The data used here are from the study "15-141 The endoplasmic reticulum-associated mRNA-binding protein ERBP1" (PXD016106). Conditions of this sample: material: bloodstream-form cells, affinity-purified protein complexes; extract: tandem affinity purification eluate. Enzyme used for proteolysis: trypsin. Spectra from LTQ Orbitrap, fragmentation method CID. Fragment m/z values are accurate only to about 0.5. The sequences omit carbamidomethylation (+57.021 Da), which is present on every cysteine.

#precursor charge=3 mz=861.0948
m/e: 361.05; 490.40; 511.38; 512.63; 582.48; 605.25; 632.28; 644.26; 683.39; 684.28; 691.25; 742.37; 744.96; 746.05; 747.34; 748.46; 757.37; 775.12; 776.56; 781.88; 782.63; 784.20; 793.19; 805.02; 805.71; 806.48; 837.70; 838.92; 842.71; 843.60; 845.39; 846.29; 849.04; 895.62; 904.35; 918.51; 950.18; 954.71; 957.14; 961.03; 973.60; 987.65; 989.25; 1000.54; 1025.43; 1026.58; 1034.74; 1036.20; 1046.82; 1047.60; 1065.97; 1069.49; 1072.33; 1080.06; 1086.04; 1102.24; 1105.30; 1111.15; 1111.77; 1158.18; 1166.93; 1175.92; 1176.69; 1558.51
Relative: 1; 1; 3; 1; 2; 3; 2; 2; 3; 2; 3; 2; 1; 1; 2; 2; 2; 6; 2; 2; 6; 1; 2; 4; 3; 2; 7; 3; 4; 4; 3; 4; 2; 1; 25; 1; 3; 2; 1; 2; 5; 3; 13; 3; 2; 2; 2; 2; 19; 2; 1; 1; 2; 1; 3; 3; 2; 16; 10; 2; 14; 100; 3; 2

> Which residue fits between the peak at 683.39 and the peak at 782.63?
That is a gap of 99.24, so it matches valine (V) (residue mass 99.07).

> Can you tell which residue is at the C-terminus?
Lysine, K.

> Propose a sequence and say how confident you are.
1. ACEEDGIVVIDEIDKIVTASGGYK | 99%

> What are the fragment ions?
511.38	y5
582.48	y6
605.25	b5
683.39	y7
684.28	y7 isotope
691.25	y13++
747.34	a7
748.46	y14++
782.63	y8
805.02	y15++
837.70	y23+++
904.35	y17++
950.18	b17++
973.60	b9
989.25	y19++
1000.54	b18++
1046.82	y20++
1102.24	y21-H2O++
1111.15	y21++
1166.93	y22-H2O++
1175.92	y22++

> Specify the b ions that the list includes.
b5, b9, b17 and b18.

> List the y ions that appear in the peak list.
y5, y6, y7, y8, y13, y14, y15, y17, y19, y20, y21, y22 and y23.